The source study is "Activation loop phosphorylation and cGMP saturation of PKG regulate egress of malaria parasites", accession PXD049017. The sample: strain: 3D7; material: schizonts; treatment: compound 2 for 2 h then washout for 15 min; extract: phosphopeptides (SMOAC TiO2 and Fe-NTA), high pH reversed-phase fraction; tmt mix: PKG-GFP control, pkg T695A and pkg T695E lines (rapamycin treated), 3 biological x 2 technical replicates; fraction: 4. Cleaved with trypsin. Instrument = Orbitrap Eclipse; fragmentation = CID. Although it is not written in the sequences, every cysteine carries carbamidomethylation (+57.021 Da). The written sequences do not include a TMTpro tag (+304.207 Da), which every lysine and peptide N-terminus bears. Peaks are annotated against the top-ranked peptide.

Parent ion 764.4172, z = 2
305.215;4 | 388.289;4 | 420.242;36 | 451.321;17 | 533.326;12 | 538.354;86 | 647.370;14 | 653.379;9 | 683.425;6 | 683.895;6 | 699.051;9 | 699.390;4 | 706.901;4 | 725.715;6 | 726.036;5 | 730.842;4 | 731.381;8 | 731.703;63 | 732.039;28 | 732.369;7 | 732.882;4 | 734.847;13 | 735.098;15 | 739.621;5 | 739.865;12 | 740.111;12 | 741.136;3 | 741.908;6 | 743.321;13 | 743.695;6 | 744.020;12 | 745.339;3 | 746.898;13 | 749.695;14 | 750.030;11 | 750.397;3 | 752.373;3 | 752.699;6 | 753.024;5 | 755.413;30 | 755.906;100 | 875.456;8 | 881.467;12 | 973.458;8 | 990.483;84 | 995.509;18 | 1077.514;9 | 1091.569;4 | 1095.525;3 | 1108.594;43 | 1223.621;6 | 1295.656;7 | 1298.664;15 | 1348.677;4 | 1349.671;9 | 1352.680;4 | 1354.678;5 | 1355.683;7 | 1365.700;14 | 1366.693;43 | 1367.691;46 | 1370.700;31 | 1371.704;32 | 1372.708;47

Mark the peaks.
755.906 is prec-NH3++, 538.354 is y2+, 990.483 is b6+, 1108.594 is y7+, 420.242 is b1+, 755.413 is prec-H2O++, 995.509 is y6+, 451.321 is y1+, 647.370 is b3+, 533.326 is b2+, 881.467 is y5+, 1077.514 is b7+, 653.379 is y3+, 875.456 is b5+, 973.458 is b6-NH3+, 305.215 is intact tag, 1091.569 is y7-NH3+, 750.397 is y4-NH3+

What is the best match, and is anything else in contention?
DLNNNDSK - 99%